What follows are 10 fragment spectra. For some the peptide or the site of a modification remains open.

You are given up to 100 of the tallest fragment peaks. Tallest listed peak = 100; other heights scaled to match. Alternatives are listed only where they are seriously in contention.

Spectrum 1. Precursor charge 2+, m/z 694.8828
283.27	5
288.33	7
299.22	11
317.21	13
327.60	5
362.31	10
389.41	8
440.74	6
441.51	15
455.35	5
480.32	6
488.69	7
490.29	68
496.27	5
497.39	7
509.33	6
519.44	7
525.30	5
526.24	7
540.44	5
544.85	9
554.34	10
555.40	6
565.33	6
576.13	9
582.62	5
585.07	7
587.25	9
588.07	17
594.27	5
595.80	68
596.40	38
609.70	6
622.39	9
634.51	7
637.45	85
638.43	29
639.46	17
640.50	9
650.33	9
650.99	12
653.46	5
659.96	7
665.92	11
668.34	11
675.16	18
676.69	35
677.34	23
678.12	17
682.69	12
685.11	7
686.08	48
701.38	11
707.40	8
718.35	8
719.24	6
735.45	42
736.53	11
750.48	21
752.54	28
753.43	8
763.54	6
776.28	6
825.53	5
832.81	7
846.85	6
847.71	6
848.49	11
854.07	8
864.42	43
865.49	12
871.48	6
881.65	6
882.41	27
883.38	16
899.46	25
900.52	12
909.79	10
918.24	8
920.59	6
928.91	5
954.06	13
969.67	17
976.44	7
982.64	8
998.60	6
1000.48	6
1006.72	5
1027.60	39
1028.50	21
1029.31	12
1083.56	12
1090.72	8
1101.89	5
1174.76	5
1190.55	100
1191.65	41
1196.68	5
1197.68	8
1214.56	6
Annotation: 288.33 = y2+ +IR, 389.41 = y3+ +T, 490.29 = y4+ +T, 637.45 = y5+ +F, 750.48 = y6+ +I, 864.42 = y7+ +N, 1027.60 = y8+ +Y, 1190.55 = y9+ +Y, 595.80 = y9++, 362.31 = b3+ +VVY, 525.30 = b4+ +Y, 752.54 = b6+ +NI, 899.46 = b7+ +F, 1000.48 = b8+ +T, 1214.56 = b10+ +TI, 622.39 = b5-NH3+, 882.41 = b7-NH3+, 982.64 = b8-H2O+, 1083.56 = b9-H2O+, 1196.68 = b10-H2O+, 1197.68 = b10-NH3+, 497.39 = a4+, 686.08 = parent-H2O++, 638.43 = y5+ iso1, 753.43 = b6+ iso1, 865.49 = y7+ iso1, 883.38 = b7-NH3+ iso1, 900.52 = b7+ iso1, 1028.50 = y8+ iso1, 1191.65 = y9+ iso1
Assignment: VVYYNIFTTIR [high]

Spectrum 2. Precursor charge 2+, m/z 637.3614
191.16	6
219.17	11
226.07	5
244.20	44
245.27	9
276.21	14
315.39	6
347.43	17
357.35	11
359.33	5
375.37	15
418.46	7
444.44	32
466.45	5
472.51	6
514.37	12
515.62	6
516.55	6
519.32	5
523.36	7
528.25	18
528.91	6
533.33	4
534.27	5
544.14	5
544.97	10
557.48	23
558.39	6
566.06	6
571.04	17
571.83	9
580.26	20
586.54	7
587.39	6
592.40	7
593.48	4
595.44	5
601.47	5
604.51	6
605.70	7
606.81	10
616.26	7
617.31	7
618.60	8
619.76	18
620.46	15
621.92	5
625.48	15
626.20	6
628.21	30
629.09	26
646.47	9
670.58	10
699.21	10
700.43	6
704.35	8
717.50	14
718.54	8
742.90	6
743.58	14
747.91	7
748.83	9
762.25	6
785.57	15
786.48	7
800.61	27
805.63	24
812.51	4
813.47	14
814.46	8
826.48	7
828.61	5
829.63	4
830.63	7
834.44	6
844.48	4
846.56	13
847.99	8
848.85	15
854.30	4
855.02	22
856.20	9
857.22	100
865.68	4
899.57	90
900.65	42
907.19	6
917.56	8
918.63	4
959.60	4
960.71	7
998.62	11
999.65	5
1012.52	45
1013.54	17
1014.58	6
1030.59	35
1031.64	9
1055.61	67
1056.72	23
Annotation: 244.20 = y2+ +PK, 357.35 = y3+ +I, 444.44 = y4+ +S, 557.48 = y5+ +I, 670.58 = y6+ +I, 785.57 = y7+ +D, 899.57 = y8+ +N, 998.62 = y9+ +V, 1055.61 = y10+ +G, 219.17 = b2+ +AF, 276.21 = b3+ +G, 375.37 = b4+ +V, 717.50 = b7+ +NDI, 830.63 = b8+ +I, 917.56 = b9+ +S, 1030.59 = b10+ +I, 812.51 = b8-H2O+, 813.47 = b8-NH3+, 1012.52 = b10-H2O+, 191.16 = a2+, 628.21 = parent-H2O++, 558.39 = y5+ iso1, 718.54 = b7+ iso1, 786.48 = y7+ iso1, 814.46 = b8-NH3+ iso1, 900.65 = y8+ iso1, 918.63 = b9+ iso1, 999.65 = y9+ iso1, 1031.64 = b10+ iso1, 1056.72 = y10+ iso1
Assignment: AFGVNDIISIPK [high]

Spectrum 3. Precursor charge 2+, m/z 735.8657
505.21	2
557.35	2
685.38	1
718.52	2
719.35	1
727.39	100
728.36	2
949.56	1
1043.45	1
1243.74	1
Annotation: 505.21 = y4+, 949.56 = b8-NH3+
Assignment: QPLYHLVDDNEK [low]

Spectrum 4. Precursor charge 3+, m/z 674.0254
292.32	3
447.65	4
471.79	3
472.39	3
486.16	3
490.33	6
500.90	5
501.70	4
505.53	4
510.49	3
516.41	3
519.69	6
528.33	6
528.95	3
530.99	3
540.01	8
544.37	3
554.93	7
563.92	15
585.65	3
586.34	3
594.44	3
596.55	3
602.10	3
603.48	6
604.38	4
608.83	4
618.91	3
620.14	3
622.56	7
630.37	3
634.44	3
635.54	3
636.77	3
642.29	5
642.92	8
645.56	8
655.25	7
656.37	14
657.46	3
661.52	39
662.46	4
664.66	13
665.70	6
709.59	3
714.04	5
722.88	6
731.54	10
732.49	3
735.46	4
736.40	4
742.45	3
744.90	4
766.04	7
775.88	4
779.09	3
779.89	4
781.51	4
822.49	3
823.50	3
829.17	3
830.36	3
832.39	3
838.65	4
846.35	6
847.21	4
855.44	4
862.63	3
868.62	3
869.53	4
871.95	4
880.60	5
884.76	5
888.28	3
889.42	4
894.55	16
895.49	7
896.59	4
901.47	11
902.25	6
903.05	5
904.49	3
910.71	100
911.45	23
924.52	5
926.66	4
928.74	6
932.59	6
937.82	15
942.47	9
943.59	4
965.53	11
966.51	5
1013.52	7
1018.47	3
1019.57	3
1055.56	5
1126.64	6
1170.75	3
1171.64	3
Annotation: 490.33 = y4+, 603.48 = y5+ +L, 731.54 = y6+ +Q, 894.55 = y7+ +Y, 965.53 = y8+ +A, 540.01 = y9++ +I, 910.71 = y15++, 544.37 = b5+, 942.47 = b8+ +RLE, 1055.56 = b9+ +I, 1126.64 = b10+ +A, 563.92 = b10++, 645.56 = b11++ +Y, 937.82 = b16++, 901.47 = y15-H2O++, 732.49 = y6+ iso1, 895.49 = y7+ iso1, 943.59 = b8+ iso1, 966.51 = y8+ iso1
Assignment: TVEVDRLEIAYQLDDIK [high]

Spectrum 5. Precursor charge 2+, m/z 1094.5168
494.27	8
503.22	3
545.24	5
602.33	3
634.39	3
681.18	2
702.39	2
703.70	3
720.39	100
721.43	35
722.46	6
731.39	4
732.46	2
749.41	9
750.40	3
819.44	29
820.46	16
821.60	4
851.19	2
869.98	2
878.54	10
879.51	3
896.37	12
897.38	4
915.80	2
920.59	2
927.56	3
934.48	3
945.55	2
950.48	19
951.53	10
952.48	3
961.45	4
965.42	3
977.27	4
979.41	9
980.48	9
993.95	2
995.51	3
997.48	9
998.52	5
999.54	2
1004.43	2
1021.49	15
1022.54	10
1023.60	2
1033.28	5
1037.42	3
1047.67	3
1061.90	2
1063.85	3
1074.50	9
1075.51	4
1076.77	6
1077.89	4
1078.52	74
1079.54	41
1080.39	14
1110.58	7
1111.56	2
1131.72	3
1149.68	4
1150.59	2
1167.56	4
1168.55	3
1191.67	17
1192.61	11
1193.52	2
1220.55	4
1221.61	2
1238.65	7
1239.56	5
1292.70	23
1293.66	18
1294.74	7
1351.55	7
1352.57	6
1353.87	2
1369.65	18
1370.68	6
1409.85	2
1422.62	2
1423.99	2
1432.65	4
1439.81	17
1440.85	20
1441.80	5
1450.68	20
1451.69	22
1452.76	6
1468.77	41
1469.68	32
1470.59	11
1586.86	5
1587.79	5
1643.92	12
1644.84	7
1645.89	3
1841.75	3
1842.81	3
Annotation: 494.27 = y4+, 720.39 = y6+ +PE, 819.44 = y7+ +V, 950.48 = y8+ +M, 1021.49 = y9+ +A, 1078.52 = y10+ +G, 1191.67 = y11+ +I, 1292.70 = y12+ +T, 1439.81 = y13+ +F, 1586.86 = y14+ +F, 1643.92 = y15+ +G, 545.24 = b6+, 602.33 = b7+ +G, 749.41 = b8+ +F, 896.37 = b9+ +F, 997.48 = b10+ +T, 1110.58 = b11+ +I, 1167.56 = b12+ +G, 1238.65 = b13+ +A, 1369.65 = b14+ +M, 1468.77 = b15+ +V, 1841.75 = b18+ +PEF, 702.39 = y6-H2O+, 1004.43 = y9-NH3+, 731.39 = b8-H2O+, 878.54 = b9-H2O+, 979.41 = b10-H2O+, 1220.55 = b13-H2O+, 1351.55 = b14-H2O+, 1450.68 = b15-H2O+, 1451.69 = b15-NH3+, 721.43 = y6+ iso1, 732.46 = b8-H2O+ iso1, 750.40 = b8+ iso1, 820.46 = y7+ iso1, 879.51 = b9-H2O+ iso1, 897.38 = b9+ iso1, 951.53 = y8+ iso1, 998.52 = b10+ iso1, 1022.54 = y9+ iso1, 1079.54 = y10+ iso1, 1111.56 = b11+ iso1, 1168.55 = b12+ iso1, 1192.61 = y11+ iso1, 1221.61 = b13-H2O+ iso1, 1239.56 = b13+ iso1, 1293.66 = y12+ iso1, 1352.57 = b14-H2O+ iso1, 1370.68 = b14+ iso1, 1452.76 = b15-NH3+ iso1, 1469.68 = b15+ iso1, 1587.79 = y14+ iso1, 1644.84 = y15+ iso1, 1842.81 = b18+ iso1
Assignment: DSGGDLGFFTIGAMVPEFEAK [high]

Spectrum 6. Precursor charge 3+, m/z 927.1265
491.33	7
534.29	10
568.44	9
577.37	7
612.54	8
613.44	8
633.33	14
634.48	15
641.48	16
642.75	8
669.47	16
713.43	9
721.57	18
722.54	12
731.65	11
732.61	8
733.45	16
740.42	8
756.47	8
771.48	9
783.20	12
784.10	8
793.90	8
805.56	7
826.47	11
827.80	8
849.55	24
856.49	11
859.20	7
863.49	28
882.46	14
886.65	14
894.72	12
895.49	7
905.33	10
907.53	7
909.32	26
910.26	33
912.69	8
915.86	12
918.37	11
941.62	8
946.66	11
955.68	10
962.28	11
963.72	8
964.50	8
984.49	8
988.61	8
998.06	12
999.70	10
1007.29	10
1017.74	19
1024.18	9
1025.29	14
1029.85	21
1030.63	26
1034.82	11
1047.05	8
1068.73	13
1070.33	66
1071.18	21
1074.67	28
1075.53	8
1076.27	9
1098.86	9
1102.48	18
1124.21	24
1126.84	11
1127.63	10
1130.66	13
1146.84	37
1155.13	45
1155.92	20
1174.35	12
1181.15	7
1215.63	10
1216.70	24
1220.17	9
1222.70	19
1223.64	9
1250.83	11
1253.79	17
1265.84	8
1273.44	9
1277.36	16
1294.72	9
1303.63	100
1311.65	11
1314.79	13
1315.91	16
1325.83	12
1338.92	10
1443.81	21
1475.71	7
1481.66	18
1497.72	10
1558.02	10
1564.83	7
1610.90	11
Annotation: 577.37 = y5+, 634.48 = y6+ +G, 721.57 = y7+ +S, 849.55 = y8+ +Q, 1222.70 = y11+ +PYL, 669.47 = y12++ +D, 733.45 = y13++ +Q, 1564.83 = y14+ +V, 783.20 = y14++, 856.49 = y15++ +F, 1034.82 = y18++ +ENL, 1070.33 = y19++ +A, 1126.84 = y20++ +I, 1155.13 = y21++ +G, 641.48 = b6+, 955.68 = b9+ +AEN, 1068.73 = b10+ +L, 1215.63 = b11+ +F, 1314.79 = b12+ +V, 1558.02 = b14+ +QD, 1102.48 = b20++, 1130.66 = b21++ +G, 1253.79 = b23++ +DM, 1223.64 = y11+ iso1
Assignment: DILEGIAENLFVQDPYLQSGGDMVR [high]

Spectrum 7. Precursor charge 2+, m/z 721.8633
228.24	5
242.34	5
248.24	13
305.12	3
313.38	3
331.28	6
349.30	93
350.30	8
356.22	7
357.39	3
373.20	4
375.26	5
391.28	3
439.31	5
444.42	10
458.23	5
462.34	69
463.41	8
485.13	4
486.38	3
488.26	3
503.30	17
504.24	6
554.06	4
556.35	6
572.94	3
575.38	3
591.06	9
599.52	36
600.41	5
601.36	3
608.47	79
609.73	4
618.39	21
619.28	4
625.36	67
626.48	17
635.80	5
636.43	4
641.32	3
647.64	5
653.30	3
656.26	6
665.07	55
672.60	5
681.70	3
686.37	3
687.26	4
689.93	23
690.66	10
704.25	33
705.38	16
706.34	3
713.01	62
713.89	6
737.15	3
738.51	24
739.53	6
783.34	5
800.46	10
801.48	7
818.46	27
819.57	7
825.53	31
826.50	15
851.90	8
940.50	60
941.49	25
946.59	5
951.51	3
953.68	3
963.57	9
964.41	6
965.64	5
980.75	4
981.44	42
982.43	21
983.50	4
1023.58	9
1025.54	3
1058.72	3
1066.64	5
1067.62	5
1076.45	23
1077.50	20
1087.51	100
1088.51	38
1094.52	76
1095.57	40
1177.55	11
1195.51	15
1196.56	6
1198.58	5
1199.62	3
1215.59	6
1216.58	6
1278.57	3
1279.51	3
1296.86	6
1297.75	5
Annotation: 248.24 = y2+ +TK, 349.30 = y3+ +T, 462.34 = y4+ +I, 625.36 = y5+ +Y, 738.51 = y6+ +L, 825.53 = y7+ +S, 940.50 = y8+ +D, 1087.51 = y9+ +M[Oxidation], 1215.59 = y10+ +Q, 608.47 = y10++, 665.07 = y11++ +L, 228.24 = b3+ +GGL, 356.22 = b4+ +Q, 503.30 = b5+ +M[Oxidation], 618.39 = b6+ +D, 705.38 = b7+ +S, 818.46 = b8+ +L, 981.44 = b9+ +Y, 1094.52 = b10+ +I, 1195.51 = b11+ +T, 331.28 = y3-H2O+, 444.42 = y4-H2O+, 1198.58 = y10-NH3+, 486.38 = b5-NH3+, 687.26 = b7-H2O+, 800.46 = b8-H2O+, 963.57 = b9-H2O+, 1177.55 = b11-H2O+, 1278.57 = b12-H2O+, 713.01 = parent-H2O++, 350.30 = y3+ iso1, 463.41 = y4+ iso1, 504.24 = b5+ iso1, 619.28 = b6+ iso1, 626.48 = y5+ iso1, 706.34 = b7+ iso1, 739.53 = y6+ iso1, 819.57 = b8+ iso1, 826.50 = y7+ iso1, 941.49 = y8+ iso1, 982.43 = b9+ iso1, 1088.51 = y9+ iso1, 1095.57 = b10+ iso1, 1196.56 = b11+ iso1, 1199.62 = y10-NH3+ iso1
Assignment: GGLQM[Oxidation]DSLYITTK [high]

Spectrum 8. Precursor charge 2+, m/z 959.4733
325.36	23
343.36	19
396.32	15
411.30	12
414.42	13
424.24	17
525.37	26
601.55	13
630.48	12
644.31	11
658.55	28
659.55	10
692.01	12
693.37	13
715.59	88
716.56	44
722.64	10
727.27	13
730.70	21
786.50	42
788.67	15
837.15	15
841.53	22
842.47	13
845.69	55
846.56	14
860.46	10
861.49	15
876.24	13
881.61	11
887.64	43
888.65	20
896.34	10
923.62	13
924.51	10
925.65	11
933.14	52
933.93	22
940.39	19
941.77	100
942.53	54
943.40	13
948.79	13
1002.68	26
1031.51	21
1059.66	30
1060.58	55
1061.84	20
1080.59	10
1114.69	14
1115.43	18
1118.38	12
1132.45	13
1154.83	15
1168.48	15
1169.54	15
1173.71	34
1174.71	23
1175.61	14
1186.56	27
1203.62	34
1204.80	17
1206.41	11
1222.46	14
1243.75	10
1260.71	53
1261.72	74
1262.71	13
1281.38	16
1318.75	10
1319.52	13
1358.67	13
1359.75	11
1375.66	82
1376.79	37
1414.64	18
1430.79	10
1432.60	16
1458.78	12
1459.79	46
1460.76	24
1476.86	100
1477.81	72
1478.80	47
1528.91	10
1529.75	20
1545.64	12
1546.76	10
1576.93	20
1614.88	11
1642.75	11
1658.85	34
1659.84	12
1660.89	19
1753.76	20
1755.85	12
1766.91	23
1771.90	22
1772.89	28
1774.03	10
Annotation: 601.55 = y5+, 658.55 = y6+ +G, 715.59 = y7+ +G, 786.50 = y8+ +A, 887.64 = y9+ +T, 1002.68 = y10+ +D, 1059.66 = y11+ +G, 1173.71 = y12+ +N, 1260.71 = y13+ +S, 1375.66 = y14+ +D, 1476.86 = y15+ +T, 788.67 = y16++ +V, 845.69 = y17++ +N, 343.36 = b3+ +EVN, 1031.51 = b10+, 1132.45 = b11+ +T, 1203.62 = b12+ +A, 1432.60 = b15+ +GGD, 1545.64 = b16+ +L, 1658.85 = b17+ +I, 1771.90 = b18+ +I, 1458.78 = y15-H2O+, 1459.79 = y15-NH3+, 424.24 = b4-H2O+, 525.37 = b5-H2O+, 841.53 = b8-H2O+, 1186.56 = b12-NH3+, 1414.64 = b15-H2O+, 414.42 = a4+, 630.48 = a6+, 659.55 = y6+ iso1, 716.56 = y7+ iso1, 888.65 = y9+ iso1, 1174.71 = y12+ iso1, 1204.80 = b12+ iso1, 1376.79 = y14+ iso1, 1460.76 = y15-NH3+ iso1, 1477.81 = y15+ iso1, 1546.76 = b16+ iso1, 1659.84 = b17+ iso1, 1772.89 = b18+ iso1
Assignment: EVNVTDSNGDTAGGDLIIK [high]

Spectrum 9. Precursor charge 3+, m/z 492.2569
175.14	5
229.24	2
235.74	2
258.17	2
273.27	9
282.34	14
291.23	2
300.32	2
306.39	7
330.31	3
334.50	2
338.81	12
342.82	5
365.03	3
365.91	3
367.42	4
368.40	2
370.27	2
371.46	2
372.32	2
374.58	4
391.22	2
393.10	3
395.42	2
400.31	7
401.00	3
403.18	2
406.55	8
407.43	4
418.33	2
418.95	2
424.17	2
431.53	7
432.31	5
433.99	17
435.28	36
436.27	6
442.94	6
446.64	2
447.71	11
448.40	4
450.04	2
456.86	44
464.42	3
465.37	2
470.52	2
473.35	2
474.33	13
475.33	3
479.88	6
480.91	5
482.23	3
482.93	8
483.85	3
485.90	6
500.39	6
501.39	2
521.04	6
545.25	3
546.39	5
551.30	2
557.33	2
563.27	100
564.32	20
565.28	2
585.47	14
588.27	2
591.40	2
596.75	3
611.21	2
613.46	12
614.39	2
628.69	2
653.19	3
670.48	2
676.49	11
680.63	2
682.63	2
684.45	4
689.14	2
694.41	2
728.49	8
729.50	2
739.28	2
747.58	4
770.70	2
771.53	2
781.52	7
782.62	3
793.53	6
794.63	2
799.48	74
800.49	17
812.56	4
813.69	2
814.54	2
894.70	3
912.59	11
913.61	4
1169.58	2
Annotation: 175.14 = y1+ +R, 435.28 = y3+ +EM, 563.27 = y4+ +Q, 282.34 = y4++, 676.49 = y5+ +L, 338.81 = y5++, 799.48 = b7+, 400.31 = b7++, 912.59 = b8+ +L, 456.86 = b8++, 521.04 = b9++ +Q, 585.47 = b10++ +E, 447.71 = b8-H2O++, 273.27 = a3+, 436.27 = y3+ iso1, 564.32 = y4+ iso1, 800.49 = b7+ iso1, 913.61 = b8+ iso1
Assignment: NEGRVRSLQEMR [high]

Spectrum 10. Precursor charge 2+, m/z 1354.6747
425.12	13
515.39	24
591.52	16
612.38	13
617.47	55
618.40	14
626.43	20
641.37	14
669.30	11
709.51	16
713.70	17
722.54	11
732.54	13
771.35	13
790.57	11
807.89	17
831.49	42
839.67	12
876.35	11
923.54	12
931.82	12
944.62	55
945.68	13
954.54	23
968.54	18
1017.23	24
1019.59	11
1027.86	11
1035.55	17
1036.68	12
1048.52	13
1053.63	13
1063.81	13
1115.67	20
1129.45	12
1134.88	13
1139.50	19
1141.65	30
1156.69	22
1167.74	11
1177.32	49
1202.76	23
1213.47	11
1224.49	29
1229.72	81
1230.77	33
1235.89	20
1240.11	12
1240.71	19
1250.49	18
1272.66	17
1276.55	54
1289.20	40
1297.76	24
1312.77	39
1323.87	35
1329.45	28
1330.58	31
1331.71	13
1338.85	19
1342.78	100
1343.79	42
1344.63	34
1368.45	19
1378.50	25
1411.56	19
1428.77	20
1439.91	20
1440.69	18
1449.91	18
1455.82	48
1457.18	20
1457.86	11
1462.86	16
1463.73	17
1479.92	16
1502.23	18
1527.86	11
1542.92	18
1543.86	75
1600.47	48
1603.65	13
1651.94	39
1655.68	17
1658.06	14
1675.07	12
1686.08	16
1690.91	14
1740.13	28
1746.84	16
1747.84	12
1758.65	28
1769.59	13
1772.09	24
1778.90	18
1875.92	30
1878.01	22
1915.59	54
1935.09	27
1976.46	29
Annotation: 617.47 = y6+, 831.49 = y8+ +TI, 944.62 = y9+ +I, 1229.72 = y12+ +GNN, 1342.78 = y13+ +L, 1455.82 = y14+ +I, 1542.92 = y15+ +S, 1017.23 = y19++, 1053.63 = b10+, 1479.92 = b14+, 1878.01 = b18+, 1035.55 = b10-H2O+, 1746.84 = b17-H2O+, 618.40 = y6+ iso1, 945.68 = y9+ iso1, 1036.68 = b10-H2O+ iso1, 1230.77 = y12+ iso1, 1343.79 = y13+ iso1
Assignment: ESSDGTVFETLSILGNNITIGGVDNR [fairly high]

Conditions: Organisms in this study: Bathymodiolus thermophilus and Bathymodiolus azoricus. Recorded for this sample: material: gill tissue. For digestion, trypsin was used. Fragment tolerance: 0.5 m/z.